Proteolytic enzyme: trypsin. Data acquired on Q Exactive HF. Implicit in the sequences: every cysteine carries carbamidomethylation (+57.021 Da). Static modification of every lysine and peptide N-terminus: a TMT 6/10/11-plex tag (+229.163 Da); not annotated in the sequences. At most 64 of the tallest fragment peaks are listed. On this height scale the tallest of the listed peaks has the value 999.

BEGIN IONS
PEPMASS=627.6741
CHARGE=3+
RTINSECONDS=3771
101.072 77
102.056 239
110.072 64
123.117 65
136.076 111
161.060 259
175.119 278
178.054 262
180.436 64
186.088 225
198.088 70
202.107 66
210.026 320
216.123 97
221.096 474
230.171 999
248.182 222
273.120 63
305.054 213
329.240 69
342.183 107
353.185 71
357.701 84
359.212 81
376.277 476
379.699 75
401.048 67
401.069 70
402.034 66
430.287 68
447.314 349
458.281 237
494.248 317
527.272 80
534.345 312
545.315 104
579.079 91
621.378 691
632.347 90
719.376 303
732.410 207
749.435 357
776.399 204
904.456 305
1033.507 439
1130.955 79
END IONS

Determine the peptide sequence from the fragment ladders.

Since the precursor at m/z 627.6741 has charge 3+, its neutral mass is 1880.000 Da.

y ions: C-terminus first, starting mass water plus a proton (19.018):
y1 376.277: +357.259 = K(+229.16)
y2 447.314: +71.037 = A
y3 534.345: +87.031 = S
y4 621.378: +87.033 = S
y5 749.435: +128.057 = Q
Gap from the last y ion to MH+: 1131.57 = a gap that this step does not resolve

Beginning at a proton (1.007), read the b ions from the N-terminus:
b1 359.212: +358.205 = E with the terminal +229.16
b2 458.281: +99.069 = V
b3 545.315: +87.034 = S
b4 632.347: +87.032 = S
b5 719.376: +87.029 = S
b6 776.399: +57.023 = G
b7 904.456: +128.057 = Q
b8 1033.507: +129.051 = E

The complement of y 749.435 lies 99.07 from b 1033.507: V

The peptide matched here is EVSSSGQEVQSSAK; its mass is calculated as 1879.989 Da.

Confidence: 99%
Ions assigned: immonium Q = 101.07, immonium E = 102.06, int GQ = 186.09, whole tag = 230.17, int SGQ = 273.12, b1+ = 359.21, y1+ = 376.28, a2+ = 430.29, y2+ = 447.31, b2+ = 458.28, y3+ = 534.35, b3+ = 545.32, y4+ = 621.38, b4+ = 632.35, b5+ = 719.38, y5-NH3+ = 732.41, y5+ = 749.44, b6+ = 776.40, b7+ = 904.46, b8+ = 1033.51